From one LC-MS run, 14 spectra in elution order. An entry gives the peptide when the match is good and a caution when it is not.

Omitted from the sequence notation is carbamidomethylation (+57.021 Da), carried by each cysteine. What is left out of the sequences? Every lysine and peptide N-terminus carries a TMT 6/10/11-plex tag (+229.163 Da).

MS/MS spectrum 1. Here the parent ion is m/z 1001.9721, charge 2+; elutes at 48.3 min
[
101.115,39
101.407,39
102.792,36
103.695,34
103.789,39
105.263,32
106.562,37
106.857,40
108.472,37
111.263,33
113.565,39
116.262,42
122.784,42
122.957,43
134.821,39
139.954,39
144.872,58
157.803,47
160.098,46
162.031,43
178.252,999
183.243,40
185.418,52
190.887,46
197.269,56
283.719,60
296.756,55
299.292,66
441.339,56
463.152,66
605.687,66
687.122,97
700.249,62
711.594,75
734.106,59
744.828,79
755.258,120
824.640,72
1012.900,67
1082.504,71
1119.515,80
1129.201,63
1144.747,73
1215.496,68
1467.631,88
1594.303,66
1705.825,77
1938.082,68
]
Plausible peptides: no reliable match

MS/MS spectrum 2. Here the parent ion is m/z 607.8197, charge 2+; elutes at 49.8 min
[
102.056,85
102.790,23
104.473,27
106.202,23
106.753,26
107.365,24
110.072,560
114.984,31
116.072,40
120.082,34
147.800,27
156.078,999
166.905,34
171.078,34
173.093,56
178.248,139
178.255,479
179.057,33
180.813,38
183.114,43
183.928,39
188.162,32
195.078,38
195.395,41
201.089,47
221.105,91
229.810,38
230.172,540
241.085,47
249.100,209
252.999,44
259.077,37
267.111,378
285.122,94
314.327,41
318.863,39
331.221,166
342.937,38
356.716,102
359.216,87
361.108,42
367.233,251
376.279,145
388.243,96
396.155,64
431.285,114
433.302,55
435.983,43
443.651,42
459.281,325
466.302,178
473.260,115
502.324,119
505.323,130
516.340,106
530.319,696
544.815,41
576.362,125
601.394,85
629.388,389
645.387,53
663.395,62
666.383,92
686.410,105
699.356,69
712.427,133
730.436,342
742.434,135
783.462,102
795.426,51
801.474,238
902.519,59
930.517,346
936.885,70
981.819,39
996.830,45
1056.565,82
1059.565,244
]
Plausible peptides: unassigned

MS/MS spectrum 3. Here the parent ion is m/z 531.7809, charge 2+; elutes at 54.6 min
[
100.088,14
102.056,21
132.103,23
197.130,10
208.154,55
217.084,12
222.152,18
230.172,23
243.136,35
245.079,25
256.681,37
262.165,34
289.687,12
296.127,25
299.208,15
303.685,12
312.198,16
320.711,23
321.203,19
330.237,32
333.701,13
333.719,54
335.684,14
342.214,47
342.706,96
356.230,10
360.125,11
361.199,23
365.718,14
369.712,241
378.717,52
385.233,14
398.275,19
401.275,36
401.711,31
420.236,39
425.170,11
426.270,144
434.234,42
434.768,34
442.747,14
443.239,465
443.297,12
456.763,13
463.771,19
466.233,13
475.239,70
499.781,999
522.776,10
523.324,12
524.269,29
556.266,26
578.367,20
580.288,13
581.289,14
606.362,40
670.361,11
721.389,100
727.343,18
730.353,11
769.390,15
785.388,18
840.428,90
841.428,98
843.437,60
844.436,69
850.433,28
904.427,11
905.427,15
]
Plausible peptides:
1) GRPM[+15.9949]DEL - 0.30
2) something unlisted - 0.70
Peak assignments:
102.056  imm. E
132.103  y1
230.172  whole tag
243.136  y2-18
335.684  b4-17^2
401.711  b5^2
426.270  b2-17
443.297  b2
466.233  b6^2
522.776  prec-18^2
523.324  b3-17
670.361  b4-17
785.388  b5-17

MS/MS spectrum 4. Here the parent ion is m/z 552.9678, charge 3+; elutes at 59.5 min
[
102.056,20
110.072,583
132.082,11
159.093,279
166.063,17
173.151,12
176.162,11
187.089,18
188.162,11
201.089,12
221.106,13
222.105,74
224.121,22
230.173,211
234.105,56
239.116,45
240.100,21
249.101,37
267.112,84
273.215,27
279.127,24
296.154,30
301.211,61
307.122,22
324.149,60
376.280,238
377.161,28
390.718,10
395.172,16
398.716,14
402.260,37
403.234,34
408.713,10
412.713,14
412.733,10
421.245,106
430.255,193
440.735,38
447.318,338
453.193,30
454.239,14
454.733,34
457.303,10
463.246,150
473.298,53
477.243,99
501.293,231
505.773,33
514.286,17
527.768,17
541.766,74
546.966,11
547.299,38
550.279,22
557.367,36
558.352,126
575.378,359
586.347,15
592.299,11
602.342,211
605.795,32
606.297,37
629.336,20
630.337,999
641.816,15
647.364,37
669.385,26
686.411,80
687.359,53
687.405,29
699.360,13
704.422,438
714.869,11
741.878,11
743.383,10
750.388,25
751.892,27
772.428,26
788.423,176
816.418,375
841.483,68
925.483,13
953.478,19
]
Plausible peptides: no peptide assigned

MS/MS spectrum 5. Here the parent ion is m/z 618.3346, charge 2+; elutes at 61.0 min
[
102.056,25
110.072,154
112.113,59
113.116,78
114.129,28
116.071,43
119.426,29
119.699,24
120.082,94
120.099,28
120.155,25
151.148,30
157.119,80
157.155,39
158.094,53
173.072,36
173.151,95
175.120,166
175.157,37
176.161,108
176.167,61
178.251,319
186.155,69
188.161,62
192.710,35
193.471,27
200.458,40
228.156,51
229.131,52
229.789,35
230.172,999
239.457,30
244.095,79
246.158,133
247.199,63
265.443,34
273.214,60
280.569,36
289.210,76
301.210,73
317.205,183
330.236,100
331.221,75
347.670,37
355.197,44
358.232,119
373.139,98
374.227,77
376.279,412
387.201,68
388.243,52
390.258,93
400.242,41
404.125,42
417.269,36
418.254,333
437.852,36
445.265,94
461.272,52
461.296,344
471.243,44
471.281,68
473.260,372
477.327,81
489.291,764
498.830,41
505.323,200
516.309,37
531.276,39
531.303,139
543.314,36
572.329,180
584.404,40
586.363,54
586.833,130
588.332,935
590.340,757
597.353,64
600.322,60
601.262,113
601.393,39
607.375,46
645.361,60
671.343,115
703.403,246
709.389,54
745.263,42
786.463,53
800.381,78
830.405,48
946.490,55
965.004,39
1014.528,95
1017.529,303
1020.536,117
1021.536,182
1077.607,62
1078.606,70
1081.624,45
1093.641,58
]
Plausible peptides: no reliable match

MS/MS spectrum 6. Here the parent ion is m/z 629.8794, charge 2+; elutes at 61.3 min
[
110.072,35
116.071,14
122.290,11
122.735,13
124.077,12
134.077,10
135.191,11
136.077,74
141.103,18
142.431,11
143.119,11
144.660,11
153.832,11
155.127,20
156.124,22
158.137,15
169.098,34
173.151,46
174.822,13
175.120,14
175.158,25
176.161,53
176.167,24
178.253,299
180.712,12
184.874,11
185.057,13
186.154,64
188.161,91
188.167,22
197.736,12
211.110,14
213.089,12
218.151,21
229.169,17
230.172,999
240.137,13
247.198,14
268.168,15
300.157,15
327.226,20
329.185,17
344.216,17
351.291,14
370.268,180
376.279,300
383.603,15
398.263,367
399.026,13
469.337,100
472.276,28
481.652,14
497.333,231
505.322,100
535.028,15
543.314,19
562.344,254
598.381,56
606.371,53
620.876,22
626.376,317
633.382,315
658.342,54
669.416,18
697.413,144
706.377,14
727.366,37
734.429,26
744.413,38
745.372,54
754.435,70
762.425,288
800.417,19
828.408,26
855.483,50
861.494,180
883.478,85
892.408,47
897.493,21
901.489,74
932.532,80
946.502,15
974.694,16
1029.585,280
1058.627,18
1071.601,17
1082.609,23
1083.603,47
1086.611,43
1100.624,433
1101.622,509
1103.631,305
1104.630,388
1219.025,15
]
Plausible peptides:
1) PAVEAGEK - 0.90
PTMs: only the fixed ones
Calculated mass: 1257.7334 Da
Precursor error: +8.6 ppm
Order not fixed by the main ion series: none
Peak assignments:
230.172  whole tag
300.157  internal AVE
327.226  b1
370.268  a2
376.279  y1
398.263  b2
469.337  a3
497.333  b3
505.322  y2
562.344  y3
598.381  a4
620.876  prec-18^2
626.376  b4
633.382  y4
669.416  a5
697.413  b5
744.413  y5-18
754.435  b6
762.425  y5
855.483  a7
861.494  y6
883.478  b7
932.532  y7

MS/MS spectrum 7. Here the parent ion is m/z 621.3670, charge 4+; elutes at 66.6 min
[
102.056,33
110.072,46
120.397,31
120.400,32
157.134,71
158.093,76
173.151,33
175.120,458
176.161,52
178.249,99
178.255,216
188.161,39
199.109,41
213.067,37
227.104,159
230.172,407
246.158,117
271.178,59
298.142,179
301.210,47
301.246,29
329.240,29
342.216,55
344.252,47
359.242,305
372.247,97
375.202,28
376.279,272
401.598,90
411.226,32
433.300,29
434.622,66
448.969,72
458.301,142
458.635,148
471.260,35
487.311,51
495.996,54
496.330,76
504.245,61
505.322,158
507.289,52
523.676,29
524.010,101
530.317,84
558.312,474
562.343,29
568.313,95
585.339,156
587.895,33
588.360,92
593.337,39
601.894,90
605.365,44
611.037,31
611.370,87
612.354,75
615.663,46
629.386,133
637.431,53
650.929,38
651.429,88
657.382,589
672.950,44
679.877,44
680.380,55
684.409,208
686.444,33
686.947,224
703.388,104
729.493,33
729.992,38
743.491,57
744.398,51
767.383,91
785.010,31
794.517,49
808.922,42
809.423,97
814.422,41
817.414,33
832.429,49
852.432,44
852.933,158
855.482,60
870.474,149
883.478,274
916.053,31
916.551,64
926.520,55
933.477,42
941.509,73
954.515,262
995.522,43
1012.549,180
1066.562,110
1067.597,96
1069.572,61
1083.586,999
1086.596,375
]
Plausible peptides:
1) KKEEVALTEDM[+15.9949]EK - 0.70
2) something unlisted - 0.30
Peak assignments:
102.056  imm. E
230.172  whole tag
376.279  y1
401.598  b4^3
434.622  b5^3
458.301  b6^3
458.635  b6^3+i
487.311  y2-18
495.996  b7^3
496.330  b7^3+i
505.322  y2
588.360  y3-64
601.894  b4^2
605.365  prec-64^4
611.037  b10^3
651.429  b5^2
686.947  b6^2
703.388  y4-64
743.491  b7^2
767.383  y4
785.010  b8-18^2
832.429  y5-64
916.053  b10^2
916.551  b10^2+i
933.477  y6-64

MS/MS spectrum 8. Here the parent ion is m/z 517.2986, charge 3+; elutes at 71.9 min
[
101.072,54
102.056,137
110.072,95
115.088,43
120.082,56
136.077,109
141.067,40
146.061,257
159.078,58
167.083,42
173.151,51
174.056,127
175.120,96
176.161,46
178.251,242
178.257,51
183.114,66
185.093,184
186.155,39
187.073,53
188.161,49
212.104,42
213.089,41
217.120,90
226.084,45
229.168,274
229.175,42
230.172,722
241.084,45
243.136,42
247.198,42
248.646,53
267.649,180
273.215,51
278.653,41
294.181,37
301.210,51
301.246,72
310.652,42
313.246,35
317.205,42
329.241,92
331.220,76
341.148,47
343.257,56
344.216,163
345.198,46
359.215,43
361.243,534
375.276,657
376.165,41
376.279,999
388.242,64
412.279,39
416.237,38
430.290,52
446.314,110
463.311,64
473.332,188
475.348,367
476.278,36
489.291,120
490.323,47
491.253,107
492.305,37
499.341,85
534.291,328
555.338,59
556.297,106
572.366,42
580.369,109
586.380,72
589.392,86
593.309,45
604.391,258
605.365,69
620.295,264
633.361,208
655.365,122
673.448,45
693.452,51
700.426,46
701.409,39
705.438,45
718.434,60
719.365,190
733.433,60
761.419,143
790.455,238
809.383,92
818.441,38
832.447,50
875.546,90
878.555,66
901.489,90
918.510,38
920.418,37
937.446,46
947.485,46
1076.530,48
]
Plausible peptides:
1) M[+15.9949]NEVIENVK - 0.95
PTMs: oxidation on M1
Calculated mass: 1548.8587 Da
Precursor error: +9.8 ppm
Protein match: Arsenite methyltransferase (Dhaf_3113, B8G075)
Position in protein: 1-9
Order not fixed by the main ion series: M1-N2
Peak assignments:
102.056  imm. E
230.172  whole tag
376.279  y1
475.348  y2
491.253  b2
556.297  b3-64
572.366  y3-17
589.392  y3
620.295  b3
655.365  b4-64
700.426  y4-18
701.409  y4-17
718.434  y4
719.365  b4
832.447  b5

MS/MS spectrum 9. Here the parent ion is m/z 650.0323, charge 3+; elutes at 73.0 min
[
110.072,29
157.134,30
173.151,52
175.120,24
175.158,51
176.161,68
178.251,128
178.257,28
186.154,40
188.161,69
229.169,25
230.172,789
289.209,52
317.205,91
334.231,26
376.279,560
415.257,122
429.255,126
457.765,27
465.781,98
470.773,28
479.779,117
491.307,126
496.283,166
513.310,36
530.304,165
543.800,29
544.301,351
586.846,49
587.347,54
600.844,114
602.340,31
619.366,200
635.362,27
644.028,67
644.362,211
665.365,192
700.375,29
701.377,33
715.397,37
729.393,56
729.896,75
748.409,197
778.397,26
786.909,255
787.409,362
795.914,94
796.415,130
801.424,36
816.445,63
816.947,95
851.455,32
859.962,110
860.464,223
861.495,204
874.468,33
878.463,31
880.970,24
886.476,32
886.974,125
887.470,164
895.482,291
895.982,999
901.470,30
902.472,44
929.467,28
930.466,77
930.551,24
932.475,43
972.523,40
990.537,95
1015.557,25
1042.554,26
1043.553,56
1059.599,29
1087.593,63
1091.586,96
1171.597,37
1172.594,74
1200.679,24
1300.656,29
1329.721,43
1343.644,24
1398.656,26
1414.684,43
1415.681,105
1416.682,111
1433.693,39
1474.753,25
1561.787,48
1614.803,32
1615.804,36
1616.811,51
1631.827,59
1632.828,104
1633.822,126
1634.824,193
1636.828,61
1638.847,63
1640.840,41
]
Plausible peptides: no reliable match

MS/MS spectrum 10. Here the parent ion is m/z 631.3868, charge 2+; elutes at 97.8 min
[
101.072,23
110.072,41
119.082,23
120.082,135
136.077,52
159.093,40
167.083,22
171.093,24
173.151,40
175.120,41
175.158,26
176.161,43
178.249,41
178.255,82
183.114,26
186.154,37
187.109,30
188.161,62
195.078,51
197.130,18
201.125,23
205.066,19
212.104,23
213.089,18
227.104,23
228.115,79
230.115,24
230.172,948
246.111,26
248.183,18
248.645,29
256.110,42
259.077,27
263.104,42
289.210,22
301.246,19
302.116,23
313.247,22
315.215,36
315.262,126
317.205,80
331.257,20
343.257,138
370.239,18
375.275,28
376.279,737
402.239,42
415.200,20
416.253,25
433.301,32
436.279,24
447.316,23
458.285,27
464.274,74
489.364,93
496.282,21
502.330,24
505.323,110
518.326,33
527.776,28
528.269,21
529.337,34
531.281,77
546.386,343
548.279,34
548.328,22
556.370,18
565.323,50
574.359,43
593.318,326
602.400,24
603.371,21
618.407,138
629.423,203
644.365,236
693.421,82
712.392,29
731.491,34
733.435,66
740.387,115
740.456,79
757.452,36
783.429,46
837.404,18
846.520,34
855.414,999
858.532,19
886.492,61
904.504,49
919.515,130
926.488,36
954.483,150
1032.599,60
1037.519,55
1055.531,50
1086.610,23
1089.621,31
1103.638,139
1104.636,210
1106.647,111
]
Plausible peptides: unknown

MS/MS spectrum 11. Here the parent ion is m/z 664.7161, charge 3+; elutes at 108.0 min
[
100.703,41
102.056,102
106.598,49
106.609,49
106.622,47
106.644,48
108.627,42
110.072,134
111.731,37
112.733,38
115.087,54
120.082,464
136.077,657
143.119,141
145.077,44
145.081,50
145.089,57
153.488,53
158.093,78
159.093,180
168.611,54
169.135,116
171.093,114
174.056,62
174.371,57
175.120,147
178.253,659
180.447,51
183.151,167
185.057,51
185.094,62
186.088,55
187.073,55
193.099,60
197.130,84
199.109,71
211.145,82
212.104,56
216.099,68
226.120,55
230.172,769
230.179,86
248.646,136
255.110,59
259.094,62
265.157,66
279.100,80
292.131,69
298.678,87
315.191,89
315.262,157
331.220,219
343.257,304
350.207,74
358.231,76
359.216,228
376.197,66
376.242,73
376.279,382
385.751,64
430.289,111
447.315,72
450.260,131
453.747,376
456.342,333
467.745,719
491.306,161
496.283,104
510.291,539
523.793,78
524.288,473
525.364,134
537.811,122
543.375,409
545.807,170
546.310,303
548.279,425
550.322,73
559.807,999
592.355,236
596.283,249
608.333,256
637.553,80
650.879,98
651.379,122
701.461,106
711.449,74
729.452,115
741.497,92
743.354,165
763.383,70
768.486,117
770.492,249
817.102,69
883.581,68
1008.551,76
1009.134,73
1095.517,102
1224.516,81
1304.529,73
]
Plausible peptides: no reliable match

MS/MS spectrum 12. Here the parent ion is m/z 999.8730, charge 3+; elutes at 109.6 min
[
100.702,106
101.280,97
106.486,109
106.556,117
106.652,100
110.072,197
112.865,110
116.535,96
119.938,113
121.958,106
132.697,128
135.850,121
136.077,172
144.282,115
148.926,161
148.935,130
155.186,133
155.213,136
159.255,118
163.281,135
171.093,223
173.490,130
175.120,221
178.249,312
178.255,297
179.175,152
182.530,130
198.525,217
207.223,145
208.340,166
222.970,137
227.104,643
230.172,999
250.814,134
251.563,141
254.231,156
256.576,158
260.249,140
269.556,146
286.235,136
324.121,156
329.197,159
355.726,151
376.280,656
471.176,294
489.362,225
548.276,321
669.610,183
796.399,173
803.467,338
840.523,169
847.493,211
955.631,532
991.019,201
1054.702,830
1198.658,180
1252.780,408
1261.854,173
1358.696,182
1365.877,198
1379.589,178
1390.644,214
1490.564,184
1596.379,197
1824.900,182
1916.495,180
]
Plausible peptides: no confident match

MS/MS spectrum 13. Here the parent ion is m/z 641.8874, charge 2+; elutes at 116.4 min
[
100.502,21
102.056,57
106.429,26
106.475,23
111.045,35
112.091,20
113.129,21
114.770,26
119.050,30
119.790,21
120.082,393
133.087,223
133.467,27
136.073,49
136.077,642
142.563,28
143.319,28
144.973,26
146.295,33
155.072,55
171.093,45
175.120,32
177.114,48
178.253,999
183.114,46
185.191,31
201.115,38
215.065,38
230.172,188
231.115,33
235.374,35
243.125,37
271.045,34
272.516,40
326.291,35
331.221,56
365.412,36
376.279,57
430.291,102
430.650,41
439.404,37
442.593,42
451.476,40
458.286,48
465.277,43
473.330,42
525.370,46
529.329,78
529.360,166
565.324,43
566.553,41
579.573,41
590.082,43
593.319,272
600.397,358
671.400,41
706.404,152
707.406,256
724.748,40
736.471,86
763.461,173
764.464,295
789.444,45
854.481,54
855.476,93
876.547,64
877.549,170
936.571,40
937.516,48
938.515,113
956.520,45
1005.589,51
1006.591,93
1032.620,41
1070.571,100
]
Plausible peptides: not identified

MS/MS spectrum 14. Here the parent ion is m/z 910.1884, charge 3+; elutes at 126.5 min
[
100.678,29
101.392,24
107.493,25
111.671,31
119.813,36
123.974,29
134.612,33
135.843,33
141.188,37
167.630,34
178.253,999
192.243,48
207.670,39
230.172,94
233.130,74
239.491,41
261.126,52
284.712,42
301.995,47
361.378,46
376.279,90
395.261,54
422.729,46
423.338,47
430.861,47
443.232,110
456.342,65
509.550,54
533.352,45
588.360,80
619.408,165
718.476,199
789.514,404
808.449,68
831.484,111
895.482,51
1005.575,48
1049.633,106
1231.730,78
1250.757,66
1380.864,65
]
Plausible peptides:
1) IIYVAPYLSILEQTSGVM[+15.9949]EK - 0.90
PTMs: oxidation on M18
Calculated mass: 2727.5174 Da
Precursor error: +9.5 ppm
Protein match: CRISPR-associated helicase Cas3 (Dhaf_3933, B8FSG0)
Position in protein: 308-327
Order not fixed by the main ion series: I1-I2, P6-Y7, L8-T14, G16-E19
Peak assignments:
230.172  whole tag
376.279  y1
456.342  b2
588.360  y3-64
619.408  b3
718.476  b4
789.514  b5
808.449  y5
831.484  y6-64
895.482  y6
1049.633  b7
1231.730  b9-18

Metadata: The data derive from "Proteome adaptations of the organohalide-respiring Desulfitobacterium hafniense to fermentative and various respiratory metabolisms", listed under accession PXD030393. The sample under study is from Desulfitobacterium hafniense DCB-2. Sample details: strain: DCB-2; material: cells; extract: OFF-Gel peptide fraction; fraction: 02. Peptides were generated by digestion with trypsin. Recorded with HCD fragmentation (instrument: Orbitrap Fusion Lumos).